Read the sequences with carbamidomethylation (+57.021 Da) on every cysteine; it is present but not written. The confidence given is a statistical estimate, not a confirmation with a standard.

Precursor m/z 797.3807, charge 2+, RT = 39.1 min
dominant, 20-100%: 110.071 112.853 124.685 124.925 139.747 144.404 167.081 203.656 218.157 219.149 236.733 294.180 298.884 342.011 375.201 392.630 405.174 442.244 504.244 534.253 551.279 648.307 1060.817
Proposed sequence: VSMSVCVWGFFFK, probability 90%
Modifications: only the fixed ones
Monoisotopic mass: 1592.7520 Da
Explained intensity: 18%
Cleavages seen: 3 of 12
From protein: Cadherin-13 (CDH13, A0A671UW59)
Protein positions: 97-109
Species: Sparus aurata
Neutral mass: 1592.747 Da
Residues the ladder does not order: V1-S4, C6-F11, F12-K13
Assignments: 294.180: y2; 405.174: b4; 504.244: b5

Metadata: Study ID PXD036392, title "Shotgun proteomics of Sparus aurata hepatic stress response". The sample comes from Sparus aurata. Sample conditions: material: liver; trial: hypoxia; time: 48 h. The proteins had been digested by trypsin. The experiment used Q Exactive as its mass spectrometer.